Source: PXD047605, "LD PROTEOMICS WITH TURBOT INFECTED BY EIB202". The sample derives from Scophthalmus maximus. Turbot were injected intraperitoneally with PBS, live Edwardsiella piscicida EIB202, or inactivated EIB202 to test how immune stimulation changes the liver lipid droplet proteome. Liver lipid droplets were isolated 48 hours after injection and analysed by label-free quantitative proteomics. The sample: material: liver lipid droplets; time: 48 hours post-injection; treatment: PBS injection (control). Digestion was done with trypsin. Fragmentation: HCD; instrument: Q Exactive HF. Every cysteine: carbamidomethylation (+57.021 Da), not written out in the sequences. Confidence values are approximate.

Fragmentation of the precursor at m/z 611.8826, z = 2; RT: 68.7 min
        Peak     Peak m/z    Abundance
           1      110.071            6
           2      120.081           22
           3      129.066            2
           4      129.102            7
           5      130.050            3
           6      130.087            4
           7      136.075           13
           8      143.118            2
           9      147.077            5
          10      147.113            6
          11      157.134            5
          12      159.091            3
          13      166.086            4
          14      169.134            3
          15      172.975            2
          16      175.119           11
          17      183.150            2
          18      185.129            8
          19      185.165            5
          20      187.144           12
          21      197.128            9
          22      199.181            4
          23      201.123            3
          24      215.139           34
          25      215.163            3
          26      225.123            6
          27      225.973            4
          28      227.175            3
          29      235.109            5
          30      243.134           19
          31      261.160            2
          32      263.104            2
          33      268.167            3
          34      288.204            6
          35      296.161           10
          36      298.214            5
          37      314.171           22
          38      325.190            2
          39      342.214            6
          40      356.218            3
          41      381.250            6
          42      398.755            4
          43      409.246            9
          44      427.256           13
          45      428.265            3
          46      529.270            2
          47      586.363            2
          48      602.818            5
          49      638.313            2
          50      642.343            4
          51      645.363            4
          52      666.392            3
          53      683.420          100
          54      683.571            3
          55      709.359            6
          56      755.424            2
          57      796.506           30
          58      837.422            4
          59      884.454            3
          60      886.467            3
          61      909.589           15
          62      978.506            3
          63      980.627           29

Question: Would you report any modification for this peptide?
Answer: Nope.

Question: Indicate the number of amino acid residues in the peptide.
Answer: Length: 11 residues.

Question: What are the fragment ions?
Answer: 175.119 = y1 +R | 288.204 = y2 +I | 586.363 = y5 +NLA | 683.420 = y6 +P | 342.214 = y6 2+ | 796.506 = y7 +L | 398.755 = y7 2+ | 909.589 = y8 +L | 980.627 = y9 +A | 243.134 = b2 +EI | 314.171 = b3 +A | 427.256 = b4 +L | 666.392 = y6-NH3 | 225.123 = b2-H2O | 296.161 = b3-H2O | 409.246 = b4-H2O | 215.139 = a2 | 157.134 = internal-IA-CO | 185.129 = internal-IA | 199.181 = internal-LL-CO | 227.175 = internal-LL | 298.214 = internal-IAL | 325.190 = internal-LPN

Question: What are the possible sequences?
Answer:
1. EIALLPNLAIR | 99%

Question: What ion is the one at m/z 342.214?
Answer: Peak at m/z 342.214, assigned y6 2+: the last 6 residues (PNLAIR), charge 2+.

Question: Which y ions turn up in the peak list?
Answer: y1, y2, y5, y6, y7, y8 and y9.

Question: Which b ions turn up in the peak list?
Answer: b2, b3 and b4.

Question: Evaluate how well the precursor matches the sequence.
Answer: The error is +5.0 ppm relative to the theoretical m/z of 611.8795.